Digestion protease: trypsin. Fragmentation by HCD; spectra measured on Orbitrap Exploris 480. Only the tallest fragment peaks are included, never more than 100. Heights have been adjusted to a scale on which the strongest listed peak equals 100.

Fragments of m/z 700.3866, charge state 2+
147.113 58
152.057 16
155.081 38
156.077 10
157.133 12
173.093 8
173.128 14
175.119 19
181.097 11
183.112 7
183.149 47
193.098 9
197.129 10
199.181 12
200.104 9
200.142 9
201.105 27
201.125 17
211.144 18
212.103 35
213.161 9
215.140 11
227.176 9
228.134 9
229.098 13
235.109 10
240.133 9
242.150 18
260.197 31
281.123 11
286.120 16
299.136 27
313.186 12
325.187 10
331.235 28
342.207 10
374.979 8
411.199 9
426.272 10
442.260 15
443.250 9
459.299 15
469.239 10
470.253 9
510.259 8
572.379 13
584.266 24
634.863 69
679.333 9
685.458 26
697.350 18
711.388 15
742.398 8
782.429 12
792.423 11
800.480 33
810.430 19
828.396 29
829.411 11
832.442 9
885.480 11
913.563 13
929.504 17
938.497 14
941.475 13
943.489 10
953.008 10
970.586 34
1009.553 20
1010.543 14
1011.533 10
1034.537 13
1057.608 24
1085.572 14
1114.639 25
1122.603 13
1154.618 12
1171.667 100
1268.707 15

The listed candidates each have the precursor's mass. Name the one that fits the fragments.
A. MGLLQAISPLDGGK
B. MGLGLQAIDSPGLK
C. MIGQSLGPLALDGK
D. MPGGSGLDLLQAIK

D: MPGGSGLDLLQAIK.

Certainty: confident, 99%
Peak annotations: 147.113 (y_1) | 260.197 (y_2) | 331.235 (y_3) | 459.299 (y_4) | 572.379 (y_5) | 685.458 (y_6) | 800.480 (y_7) | 913.563 (y_8) | 970.586 (y_9) | 1057.608 (y_10) | 1114.639 (y_11) | 1171.667 (y_12) | 1268.707 (y_13) | 634.863 (y_13^2+) | 229.098 (b_2) | 286.120 (b_3) | 828.396 (b_9) | 941.475 (b_10) | 442.260 (y_4-NH3) | 201.105 (a_2) | 155.081 (int. PG) | 199.181 (int. LL-CO) | 200.104 (int. QA) | 212.103 (int. PGG) | 227.176 (int. LL) | 242.150 (int. LQ) | 299.136 (int. PGGS) | 313.186 (int. LQA) | 426.272 (int. LLQA) | 469.239 (int. PGGSGL)